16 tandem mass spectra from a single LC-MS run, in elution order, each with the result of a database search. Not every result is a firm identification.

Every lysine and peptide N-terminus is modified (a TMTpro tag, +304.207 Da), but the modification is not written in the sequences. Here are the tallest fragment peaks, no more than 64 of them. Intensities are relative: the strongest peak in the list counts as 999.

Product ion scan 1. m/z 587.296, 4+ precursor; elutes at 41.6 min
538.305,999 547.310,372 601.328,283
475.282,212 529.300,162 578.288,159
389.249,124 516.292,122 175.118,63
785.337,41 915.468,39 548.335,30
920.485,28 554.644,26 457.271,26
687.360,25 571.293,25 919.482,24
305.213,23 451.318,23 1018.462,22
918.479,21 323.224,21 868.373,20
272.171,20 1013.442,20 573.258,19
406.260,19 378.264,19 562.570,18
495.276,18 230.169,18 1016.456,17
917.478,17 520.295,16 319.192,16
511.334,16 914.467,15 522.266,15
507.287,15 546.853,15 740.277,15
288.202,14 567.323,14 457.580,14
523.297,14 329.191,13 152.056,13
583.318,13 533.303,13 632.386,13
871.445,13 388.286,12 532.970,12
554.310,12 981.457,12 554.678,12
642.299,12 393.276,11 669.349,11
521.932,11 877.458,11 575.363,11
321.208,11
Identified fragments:
- y1, 175.118
- cleaved tag, 305.213
- y3, 329.191
- b4(2+), 511.334
- b5(2+), 546.853
- y6, 571.293
- b6(2+), 575.363
- b7(2+), 632.386
Peptide matches:
1) KGVQAGNS(+79.97)DTEGGQPGR [tentative]
2) KGVQAGNSDT(+79.97)EGGQPGR [doubtful]

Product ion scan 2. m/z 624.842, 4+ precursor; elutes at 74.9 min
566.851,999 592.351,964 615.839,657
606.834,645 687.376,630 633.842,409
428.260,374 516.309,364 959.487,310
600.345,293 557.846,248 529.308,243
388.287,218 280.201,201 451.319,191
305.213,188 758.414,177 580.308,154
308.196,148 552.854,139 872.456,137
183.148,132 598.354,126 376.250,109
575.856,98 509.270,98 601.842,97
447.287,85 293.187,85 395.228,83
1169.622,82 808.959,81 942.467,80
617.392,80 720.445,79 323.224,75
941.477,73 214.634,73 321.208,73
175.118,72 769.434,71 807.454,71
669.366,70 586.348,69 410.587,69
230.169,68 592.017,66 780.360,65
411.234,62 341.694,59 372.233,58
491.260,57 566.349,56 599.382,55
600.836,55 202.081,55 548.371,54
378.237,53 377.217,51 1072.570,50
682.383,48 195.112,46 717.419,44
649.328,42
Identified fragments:
- y1, 175.118
- int PP, 195.112
- int SN, 202.081
- y4(2+), 214.634
- cleaved tag, 305.213
- int PPI, 308.196
- b1, 376.250
- int PPIS, 395.228
- y4-NH3, 411.234
- y4, 428.260
- b2, 447.287
- int PPISN, 509.270
- b3-H3PO4, 516.309
- y5, 529.308
- b6-H3PO4(2+), 566.851
- int PPISNA, 580.308
- int PSK-H2O, 599.382
- y6, 600.345
- b6-H2O(2+), 606.834
- b6(2+), 615.839
- int PSK, 617.392
- y13(2+), 633.842
- y7-H2O, 669.366
- y7, 687.376
- b9-H3PO4(2+), 720.445
- y8, 758.414
- b9(2+), 769.434
- b5-H2O, 780.360
- y9, 872.456
- y10-H2O, 941.477
- y10-NH3, 942.467
- y10, 959.487
- y11, 1072.570
- y12, 1169.622
Peptide matches:
1) AAS(+79.97)PSKPPISNASATPVGR [confident]
Molecular formula: C93[13C]14H181N26[15N]4O35P | Monoisotopic mass: 2495.3394 Da | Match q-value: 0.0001

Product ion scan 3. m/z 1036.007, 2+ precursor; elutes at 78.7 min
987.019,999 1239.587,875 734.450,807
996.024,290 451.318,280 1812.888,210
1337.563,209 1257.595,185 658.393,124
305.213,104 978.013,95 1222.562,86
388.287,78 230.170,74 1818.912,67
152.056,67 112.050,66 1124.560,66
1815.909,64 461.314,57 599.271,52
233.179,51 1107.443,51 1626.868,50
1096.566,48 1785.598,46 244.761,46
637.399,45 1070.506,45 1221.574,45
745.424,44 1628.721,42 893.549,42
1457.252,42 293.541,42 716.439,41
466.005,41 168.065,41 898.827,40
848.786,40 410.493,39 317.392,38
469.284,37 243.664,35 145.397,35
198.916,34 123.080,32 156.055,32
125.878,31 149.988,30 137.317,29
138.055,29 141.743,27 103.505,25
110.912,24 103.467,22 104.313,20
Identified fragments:
- cleaved tag, 305.213
- y1, 451.318
- b1, 461.314
- y2, 637.399
- b3-H3PO4, 658.393
- y3-H2O, 716.439
- y3, 734.450
- b4-H3PO4, 745.424
- precursor-H3PO4(2+), 987.019
- b7-H3PO4, 1124.560
- b8-H3PO4, 1239.587
- b8, 1337.563
Peptide matches:
1) RQS(+79.97)SSYEDPWK [tentative]
2) RQSS(+79.97)SYEDPWK [doubtful]
3) RQSSS(+79.97)YEDPWK [doubtful]

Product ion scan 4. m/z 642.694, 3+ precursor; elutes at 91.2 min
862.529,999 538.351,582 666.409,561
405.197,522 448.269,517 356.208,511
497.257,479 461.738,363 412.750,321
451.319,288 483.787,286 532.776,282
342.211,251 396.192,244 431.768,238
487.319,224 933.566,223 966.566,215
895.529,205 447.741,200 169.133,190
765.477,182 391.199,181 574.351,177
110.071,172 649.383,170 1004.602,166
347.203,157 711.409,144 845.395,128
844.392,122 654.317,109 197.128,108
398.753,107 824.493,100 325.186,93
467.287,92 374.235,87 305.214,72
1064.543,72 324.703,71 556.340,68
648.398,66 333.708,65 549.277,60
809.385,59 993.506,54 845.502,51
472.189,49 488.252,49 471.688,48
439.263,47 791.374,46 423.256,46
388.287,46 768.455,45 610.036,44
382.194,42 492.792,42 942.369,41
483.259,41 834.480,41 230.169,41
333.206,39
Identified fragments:
- immonium H, 110.071
- int PV-CO, 169.133
- int PV, 197.128
- cleaved tag, 305.214
- y3-H2O(2+), 324.703
- int PVQ, 325.186
- y3(2+), 333.708
- b4-H3PO4(2+), 356.208
- y4-H2O(2+), 374.235
- b4-H2O(2+), 396.192
- b4(2+), 405.197
- b5-H3PO4(2+), 412.750
- y5-NH3(2+), 423.256
- y5(2+), 431.768
- b6-H3PO4(2+), 448.269
- y1, 451.319
- b5(2+), 461.738
- y6(2+), 467.287
- b7-H3PO4(2+), 483.787
- b2-H3PO4, 487.319
- b6-H2O(2+), 488.252
- b6(2+), 497.257
- b7(2+), 532.776
- y2, 538.351
- b3-H3PO4, 574.351
- precursor-H3PO4(3+), 610.036
- y3-H2O, 648.398
- y3-NH3, 649.383
- b3-H2O, 654.317
- y3, 666.409
- b4-H3PO4, 711.409
- y4, 765.477
- b4-H2O, 791.374
- b4, 809.385
- b5-H3PO4, 824.493
- y5-NH3, 845.502
- y5, 862.529
- b6-H3PO4, 895.529
- y6, 933.566
- b7-H3PO4, 966.566
- b6, 993.506
- y7, 1004.602
- b7, 1064.543
Peptide matches:
1) S(+79.97)LSHLAAPVQSK [confident]
Molecular formula: C70[13C]14H143N18[15N]4O26P | Monoisotopic mass: 1925.0633 Da | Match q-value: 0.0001

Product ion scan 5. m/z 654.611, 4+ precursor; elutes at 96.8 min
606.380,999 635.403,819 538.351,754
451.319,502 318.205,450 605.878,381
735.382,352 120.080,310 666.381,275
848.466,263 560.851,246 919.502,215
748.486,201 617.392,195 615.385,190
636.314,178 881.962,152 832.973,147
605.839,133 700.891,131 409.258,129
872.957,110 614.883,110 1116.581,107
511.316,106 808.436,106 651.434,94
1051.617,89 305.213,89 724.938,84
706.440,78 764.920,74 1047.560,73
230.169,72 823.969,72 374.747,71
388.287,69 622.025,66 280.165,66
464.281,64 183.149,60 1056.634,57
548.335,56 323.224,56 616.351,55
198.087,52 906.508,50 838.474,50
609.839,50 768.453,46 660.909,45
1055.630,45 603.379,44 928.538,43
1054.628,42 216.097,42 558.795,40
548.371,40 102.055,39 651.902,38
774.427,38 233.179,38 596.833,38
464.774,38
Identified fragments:
- immonium E, 102.055
- immonium F, 120.080
- int SQ-H2O, 198.087
- int SQ, 216.097
- cleaved tag, 305.213
- y3(2+), 318.205
- y1, 451.319
- b4-H3PO4(2+), 511.316
- y2, 538.351
- b5-H3PO4(2+), 560.851
- b5(2+), 609.839
- y3-H2O, 617.392
- y3, 635.403
- b7-H3PO4(2+), 660.909
- b6(2+), 666.381
- b7-H2O(2+), 700.891
- y4, 706.440
- b8-H3PO4(2+), 724.938
- b8-H2O(2+), 764.920
- b9-H3PO4(2+), 768.453
- b9-H2O(2+), 808.436
- b10-H3PO4(2+), 832.973
- b10-H2O(2+), 872.957
- b10(2+), 881.962
- b11-H3PO4(2+), 906.508
Peptide matches:
1) NKTS(+79.97)VISQSEFAPSK [leaning]
2) NKT(+79.97)SVISQSEFAPSK [doubtful]

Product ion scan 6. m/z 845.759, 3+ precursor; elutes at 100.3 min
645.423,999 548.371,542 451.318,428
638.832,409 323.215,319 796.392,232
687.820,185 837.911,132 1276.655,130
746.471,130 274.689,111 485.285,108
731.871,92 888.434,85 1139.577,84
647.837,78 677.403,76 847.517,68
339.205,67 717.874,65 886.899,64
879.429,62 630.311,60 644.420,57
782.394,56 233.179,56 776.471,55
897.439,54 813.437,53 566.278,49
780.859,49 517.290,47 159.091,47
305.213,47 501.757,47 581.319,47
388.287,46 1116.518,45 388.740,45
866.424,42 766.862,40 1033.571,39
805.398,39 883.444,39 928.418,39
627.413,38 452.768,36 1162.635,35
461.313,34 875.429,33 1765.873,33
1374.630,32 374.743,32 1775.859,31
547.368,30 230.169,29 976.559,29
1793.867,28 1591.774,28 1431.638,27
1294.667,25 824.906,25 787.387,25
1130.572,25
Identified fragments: no ion series assigned
Peptide matches: not identified

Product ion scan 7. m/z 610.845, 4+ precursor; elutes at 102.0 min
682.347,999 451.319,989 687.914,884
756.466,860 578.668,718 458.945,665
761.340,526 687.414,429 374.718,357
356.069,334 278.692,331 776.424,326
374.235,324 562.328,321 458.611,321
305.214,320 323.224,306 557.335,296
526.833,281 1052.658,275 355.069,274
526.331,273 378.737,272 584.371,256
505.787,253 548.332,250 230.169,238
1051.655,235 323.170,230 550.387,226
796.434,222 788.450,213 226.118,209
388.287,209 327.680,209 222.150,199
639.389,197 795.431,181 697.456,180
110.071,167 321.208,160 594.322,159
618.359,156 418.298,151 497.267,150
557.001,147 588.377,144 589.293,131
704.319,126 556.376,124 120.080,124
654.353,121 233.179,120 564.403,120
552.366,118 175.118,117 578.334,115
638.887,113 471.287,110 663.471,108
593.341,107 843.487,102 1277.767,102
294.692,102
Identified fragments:
- immonium H, 110.071
- y2(2+), 294.692
- cleaved tag, 305.214
- int PPQ, 323.170
- y4(2+), 378.737
- y1, 451.319
- y10(3+), 458.611
- b2-H3PO4, 471.287
- y7(2+), 526.331
- y7(2+)+i, 526.833
- b3-H3PO4, 584.371
- y2, 588.377
- int PPQPVV, 618.359
- y9(2+), 638.887
- a3, 654.353
- b3, 682.347
- y10(2+), 687.414
- b4-H3PO4, 697.456
- y4, 756.466
- b4, 795.431
- y7, 1051.655
- y7+i, 1052.658
Peptide matches:
1) S(+79.97)PLLAGGSPPQPVVPAHK [confident]
Molecular formula: C96[13C]14H181N24[15N]4O31P | Monoisotopic mass: 2439.3536 Da | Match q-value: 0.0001

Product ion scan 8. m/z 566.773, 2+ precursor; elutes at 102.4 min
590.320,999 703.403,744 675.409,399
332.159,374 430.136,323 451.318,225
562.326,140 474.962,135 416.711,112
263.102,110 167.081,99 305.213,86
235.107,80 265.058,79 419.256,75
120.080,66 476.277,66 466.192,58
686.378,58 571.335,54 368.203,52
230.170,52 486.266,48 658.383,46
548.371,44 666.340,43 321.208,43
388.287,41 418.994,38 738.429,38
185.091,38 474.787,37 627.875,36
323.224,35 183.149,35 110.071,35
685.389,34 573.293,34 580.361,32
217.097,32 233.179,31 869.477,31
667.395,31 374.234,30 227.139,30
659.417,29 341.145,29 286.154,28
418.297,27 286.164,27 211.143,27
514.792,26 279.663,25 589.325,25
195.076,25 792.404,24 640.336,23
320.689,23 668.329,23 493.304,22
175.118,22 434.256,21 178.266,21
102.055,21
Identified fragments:
- immonium F, 120.080
- int LP-CO, 183.149
- int LP, 211.143
- y2-H3PO4, 235.107
- int PS(+79.97), 265.058
- cleaved tag, 305.213
- y3-H3PO4, 332.159
- b1, 419.256
- y3, 430.136
- b2, 476.277
- a3, 562.326
- b3-NH3, 573.293
- b3, 590.320
- a4, 675.409
- b4-H2O, 685.389
- b4-NH3, 686.378
- b4, 703.403
- b6-H3PO4, 869.477
Peptide matches:
1) NGNLPS(+79.97)F [confident]
Molecular formula: C41[13C]7H75N10[15N]2O17P | Monoisotopic mass: 1131.5286 Da | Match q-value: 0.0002

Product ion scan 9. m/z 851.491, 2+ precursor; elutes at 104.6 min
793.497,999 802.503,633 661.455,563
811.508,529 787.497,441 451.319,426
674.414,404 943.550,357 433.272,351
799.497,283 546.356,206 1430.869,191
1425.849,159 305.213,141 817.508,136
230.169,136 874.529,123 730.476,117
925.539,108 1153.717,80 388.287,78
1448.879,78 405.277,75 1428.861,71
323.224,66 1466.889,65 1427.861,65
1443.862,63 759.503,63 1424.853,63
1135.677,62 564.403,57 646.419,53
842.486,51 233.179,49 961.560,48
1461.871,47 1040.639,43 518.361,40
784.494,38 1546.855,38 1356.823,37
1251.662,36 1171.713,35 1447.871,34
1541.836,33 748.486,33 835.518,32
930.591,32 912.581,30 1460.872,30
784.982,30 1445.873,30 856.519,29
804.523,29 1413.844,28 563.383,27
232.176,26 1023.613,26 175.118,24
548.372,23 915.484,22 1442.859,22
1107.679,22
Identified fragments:
- cleaved tag, 305.213
- a1, 405.277
- b1, 433.272
- y1, 451.319
- a2, 518.361
- b2, 546.356
- y2, 564.403
- a3, 646.419
- y3, 661.455
- b3, 674.414
- y4-H3PO4, 730.476
- a4, 759.503
- b4, 787.497
- precursor-H3PO4(2+), 802.503
- y5-H3PO4, 817.508
- precursor-H2O(2+), 842.486
- b5-H2O, 856.519
- b5, 874.529
- y5, 915.484
- y6-H3PO4, 930.591
- b6-H3PO4, 943.550
- b8, 1251.662
Peptide matches:
1) QLQLSS(+79.97)PLK [confident]
Molecular formula: C61[13C]14H131N14[15N]4O23P | Monoisotopic mass: 1700.9723 Da | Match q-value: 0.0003

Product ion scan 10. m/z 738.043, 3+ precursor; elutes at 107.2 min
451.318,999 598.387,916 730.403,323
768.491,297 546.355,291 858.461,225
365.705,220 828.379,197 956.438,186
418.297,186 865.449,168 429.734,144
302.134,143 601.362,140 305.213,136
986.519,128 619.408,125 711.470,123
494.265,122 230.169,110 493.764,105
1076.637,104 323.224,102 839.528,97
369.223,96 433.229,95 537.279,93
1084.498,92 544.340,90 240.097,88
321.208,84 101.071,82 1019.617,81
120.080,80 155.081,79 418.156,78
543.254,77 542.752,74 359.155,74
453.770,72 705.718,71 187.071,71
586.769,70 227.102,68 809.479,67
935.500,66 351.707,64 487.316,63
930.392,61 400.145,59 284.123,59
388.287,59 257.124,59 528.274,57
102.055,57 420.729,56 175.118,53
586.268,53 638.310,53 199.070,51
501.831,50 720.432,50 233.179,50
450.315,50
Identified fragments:
- immonium Q, 101.071
- immonium E, 102.055
- immonium F, 120.080
- int GE, 187.071
- int QQ, 257.124
- cleaved tag, 305.213
- int QSSD, 418.156
- b1, 418.297
- y1, 451.318
- b2-H3PO4, 487.316
- b3-H3PO4, 544.340
- y2, 598.387
- b4-H3PO4, 601.362
- y3, 711.470
- b5-H3PO4, 730.403
- y4, 768.491
- b5, 828.379
- y5, 839.528
- b6-H3PO4, 858.461
- b6, 956.438
- b7-H3PO4, 986.519
- b7, 1084.498
Peptide matches:
1) LS(+79.97)GGEQQSSDAGLFK [confident]
Molecular formula: C80[13C]14H153N20[15N]4O34P | Monoisotopic mass: 2211.1070 Da | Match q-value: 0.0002

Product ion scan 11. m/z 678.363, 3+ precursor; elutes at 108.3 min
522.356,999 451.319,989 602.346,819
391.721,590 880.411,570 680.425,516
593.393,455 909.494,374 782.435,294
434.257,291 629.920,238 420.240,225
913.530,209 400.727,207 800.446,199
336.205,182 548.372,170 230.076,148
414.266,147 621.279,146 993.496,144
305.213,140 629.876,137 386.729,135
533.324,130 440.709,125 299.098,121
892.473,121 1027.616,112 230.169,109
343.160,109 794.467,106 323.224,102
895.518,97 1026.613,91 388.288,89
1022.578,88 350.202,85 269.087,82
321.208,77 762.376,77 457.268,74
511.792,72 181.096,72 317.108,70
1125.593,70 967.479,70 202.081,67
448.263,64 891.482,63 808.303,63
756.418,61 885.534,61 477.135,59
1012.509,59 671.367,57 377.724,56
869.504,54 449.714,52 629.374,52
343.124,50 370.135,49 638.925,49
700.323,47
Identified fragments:
- int NS, 202.081
- int DN, 230.076
- int DNS-H2O, 299.098
- cleaved tag, 305.213
- int DNS, 317.108
- int LDN, 343.160
- b1, 420.240
- y1, 451.319
- y7(2+), 511.792
- y2, 522.356
- b2, 533.324
- y3, 593.393
- b3-H3PO4, 602.346
- y4, 680.425
- b3, 700.323
- y5, 794.467
- b5-H3PO4, 800.446
- b5-H2O, 880.411
- y6-H2O, 891.482
- y6-NH3, 892.473
- y6, 909.494
- b6-H3PO4, 913.530
- b6-H2O, 993.496
- y7, 1022.578
- b7-H3PO4, 1026.613
- b7-H3PO4+i, 1027.616
Peptide matches:
1) DLS(+79.97)PTLLDNSAAK [tentative]
2) DLS(+79.97)PTLIDNSAAK [tentative]

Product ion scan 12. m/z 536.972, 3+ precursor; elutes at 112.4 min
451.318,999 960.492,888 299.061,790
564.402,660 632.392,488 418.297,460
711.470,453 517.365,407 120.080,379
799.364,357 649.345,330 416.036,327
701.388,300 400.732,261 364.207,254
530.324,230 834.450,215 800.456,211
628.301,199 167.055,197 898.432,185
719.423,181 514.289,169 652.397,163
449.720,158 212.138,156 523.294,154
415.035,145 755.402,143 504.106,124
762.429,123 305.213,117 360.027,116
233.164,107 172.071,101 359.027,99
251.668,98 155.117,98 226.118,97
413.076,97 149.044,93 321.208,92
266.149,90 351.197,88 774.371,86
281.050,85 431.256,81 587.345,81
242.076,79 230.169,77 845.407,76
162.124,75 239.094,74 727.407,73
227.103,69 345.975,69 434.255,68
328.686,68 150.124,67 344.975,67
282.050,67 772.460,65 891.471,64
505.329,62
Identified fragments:
- immonium F, 120.080
- cleaved tag, 305.213
- b2-H3PO4, 431.256
- y1, 451.318
- b3-H3PO4, 530.324
- y2, 564.402
- b4-H3PO4, 587.345
- b3, 628.301
- b5-H3PO4, 701.388
- y3, 711.470
- b5, 799.364
- b6-H3PO4, 800.456
- b6, 898.432
Peptide matches:
1) S(+79.97)GVGNVFIK [confident]
Molecular formula: C58[13C]14H120N13[15N]4O21P | Monoisotopic mass: 1607.8933 Da | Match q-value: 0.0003

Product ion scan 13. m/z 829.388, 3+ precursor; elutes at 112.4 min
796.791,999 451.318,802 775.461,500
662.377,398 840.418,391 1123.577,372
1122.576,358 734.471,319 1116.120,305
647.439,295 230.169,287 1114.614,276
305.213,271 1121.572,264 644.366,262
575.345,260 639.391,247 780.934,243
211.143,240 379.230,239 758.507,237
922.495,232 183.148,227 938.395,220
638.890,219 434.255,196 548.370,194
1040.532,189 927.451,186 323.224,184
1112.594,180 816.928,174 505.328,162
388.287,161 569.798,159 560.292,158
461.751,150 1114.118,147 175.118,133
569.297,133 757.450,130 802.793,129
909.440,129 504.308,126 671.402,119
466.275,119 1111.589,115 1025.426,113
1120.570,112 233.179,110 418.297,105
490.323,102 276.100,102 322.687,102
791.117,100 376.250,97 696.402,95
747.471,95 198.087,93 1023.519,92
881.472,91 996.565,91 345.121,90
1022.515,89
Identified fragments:
- y1, 175.118
- cleaved tag, 305.213
- b1, 376.250
- b2, 504.308
- b3, 575.345
- b4-H2O, 644.366
- b4, 662.377
- b5-H2O, 757.450
- b5, 775.461
- b6, 922.495
- y8-H3PO4, 938.395
- y9-H3PO4, 1025.426
Peptide matches:
1) AQASLM(+15.99)QSLLSPSETS(+79.97)S(+79.97)LR [doubtful]
2) AQASLM(+15.99)QSLLSPSET(+79.97)S(+79.97)SLR [doubtful]
3) AQASLM(+15.99)QSLLSPS(+79.97)ETS(+79.97)SLR [doubtful]
4) AQASLM(+15.99)QSLLSPS(+79.97)ET(+79.97)SSLR [doubtful]

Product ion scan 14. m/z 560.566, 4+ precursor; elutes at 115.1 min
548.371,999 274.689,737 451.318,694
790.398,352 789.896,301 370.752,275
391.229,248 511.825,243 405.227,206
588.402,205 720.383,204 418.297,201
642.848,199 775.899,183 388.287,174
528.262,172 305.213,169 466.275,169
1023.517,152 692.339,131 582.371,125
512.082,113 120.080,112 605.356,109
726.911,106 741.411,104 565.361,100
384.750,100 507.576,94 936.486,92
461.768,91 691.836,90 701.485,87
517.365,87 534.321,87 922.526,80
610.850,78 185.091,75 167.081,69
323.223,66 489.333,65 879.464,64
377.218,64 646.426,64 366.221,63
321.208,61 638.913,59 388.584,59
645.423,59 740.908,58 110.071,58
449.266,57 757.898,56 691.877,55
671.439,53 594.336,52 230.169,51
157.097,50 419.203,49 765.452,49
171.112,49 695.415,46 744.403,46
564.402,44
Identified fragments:
- immonium H, 110.071
- int VA, 171.112
- y2(2+), 274.689
- cleaved tag, 305.213
- b1, 418.297
- y1, 451.318
- b2, 517.365
- y2, 548.371
- b3, 588.402
- b9-H3PO4(2+), 642.848
- b9(2+), 691.836
- b9(2+)+i, 692.339
- b4, 701.485
- b11-H3PO4(2+), 740.908
- b11-H3PO4(2+)+i, 741.411
- b11(2+), 789.896
- b11(2+)+i, 790.398
Peptide matches:
1) IVALM(+15.99)ETHS(+79.97)PVLPK [leaning]
2) IVALM(+15.99)ET(+79.97)HSPVLPK [doubtful]

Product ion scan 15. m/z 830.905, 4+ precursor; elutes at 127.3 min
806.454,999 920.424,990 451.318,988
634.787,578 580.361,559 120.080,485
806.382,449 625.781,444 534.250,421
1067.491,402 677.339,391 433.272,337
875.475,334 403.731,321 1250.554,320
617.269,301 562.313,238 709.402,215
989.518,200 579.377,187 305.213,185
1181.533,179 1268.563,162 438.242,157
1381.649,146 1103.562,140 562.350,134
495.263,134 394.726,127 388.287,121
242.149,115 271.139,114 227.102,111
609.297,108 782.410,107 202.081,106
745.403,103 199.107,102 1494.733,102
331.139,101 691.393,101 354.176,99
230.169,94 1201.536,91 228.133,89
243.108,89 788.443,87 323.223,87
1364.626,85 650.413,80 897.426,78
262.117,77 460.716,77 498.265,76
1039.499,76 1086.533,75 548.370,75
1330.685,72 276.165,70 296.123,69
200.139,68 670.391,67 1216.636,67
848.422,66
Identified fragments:
- immonium F, 120.080
- int PE-CO, 199.107
- int NL-CO, 200.139
- int NS, 202.081
- int PE, 227.102
- int NL, 228.133
- int LQ, 242.149
- int QN, 243.108
- int NF, 262.117
- int NGV, 271.139
- cleaved tag, 305.213
- y4-H2O(2+), 394.726
- y4(2+), 403.731
- b1, 433.272
- y5-H3PO4(2+), 438.242
- y1, 451.318
- y6-H3PO4(2+), 495.263
- b2, 562.313
- y2-H2O, 562.350
- y2, 580.361
- b3, 677.339
- y3-H2O, 691.393
- y3, 709.402
- y4-H2O, 788.443
- b4, 806.382
- y4, 806.454
- y5-H3PO4, 875.475
- b5, 920.424
- y6-H3PO4, 989.518
- a6, 1039.499
- b6, 1067.491
- y7-H3PO4, 1103.562
- b7, 1181.533
- y7, 1201.536
- y8-H3PO4, 1216.636
- b8-H2O, 1250.554
- b8, 1268.563
- y9-H3PO4, 1330.685
- b9-NH3, 1364.626
- b9, 1381.649
- b10, 1494.733
Peptide matches:
1) QEDENFNSLLQNGVNLNNS(+79.97)PEEK [confident]
Molecular formula: C125[13C]14H221N34[15N]4O53P | Monoisotopic mass: 3319.5855 Da | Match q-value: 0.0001

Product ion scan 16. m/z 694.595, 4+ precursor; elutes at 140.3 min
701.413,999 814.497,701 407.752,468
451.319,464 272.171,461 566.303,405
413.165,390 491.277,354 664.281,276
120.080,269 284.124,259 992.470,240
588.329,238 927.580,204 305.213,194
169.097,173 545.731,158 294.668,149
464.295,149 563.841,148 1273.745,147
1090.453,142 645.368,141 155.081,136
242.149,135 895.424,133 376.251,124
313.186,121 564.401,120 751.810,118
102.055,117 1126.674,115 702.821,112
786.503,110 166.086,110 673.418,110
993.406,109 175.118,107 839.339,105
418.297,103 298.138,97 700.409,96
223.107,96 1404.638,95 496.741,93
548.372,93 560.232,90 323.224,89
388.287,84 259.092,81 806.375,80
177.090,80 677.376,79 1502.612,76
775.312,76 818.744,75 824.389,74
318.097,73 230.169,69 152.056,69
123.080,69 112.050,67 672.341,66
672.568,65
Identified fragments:
- immonium E, 102.055
- immonium F, 120.080
- int PG, 155.081
- int PA, 169.097
- y1, 175.118
- int LQ, 242.149
- int EE, 259.092
- y2, 272.171
- int PGE, 284.124
- int EPA, 298.138
- cleaved tag, 305.213
- int LQA, 313.186
- b1, 376.251
- int PGEE, 413.165
- b2, 491.277
- y9-H3PO4(2+), 496.741
- y9(2+), 545.731
- y5-H3PO4, 566.303
- b3, 588.329
- y5, 664.281
- a4, 673.418
- b4, 701.413
- y13-H3PO4(2+), 702.821
- y13(2+), 751.810
- y6-H2O, 775.312
- a5, 786.503
- b5, 814.497
- y7-H3PO4, 824.389
- y8-H3PO4, 895.424
- b6, 927.580
- y9-H3PO4, 992.470
- y8, 993.406
- y9, 1090.453
- b8, 1126.674
- b9, 1273.745
- y13-H3PO4, 1404.638
- y13, 1502.612
Peptide matches:
1) ADPLILQAFPGEEPAEEPQS(+79.97)PR [confident]
Molecular formula: C114[13C]7H189N28[15N]2O42P | Monoisotopic mass: 2774.3489 Da | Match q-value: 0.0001

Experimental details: Phosphoproteomics runs (pSer/pThr/pTyr) of TMT-labelled multiplexed samples, acquired in several TMT batches, each fractionated before LC-MS. The sample: fraction: 1. Digestion protease: trypsin. Fragmentation method: HCD.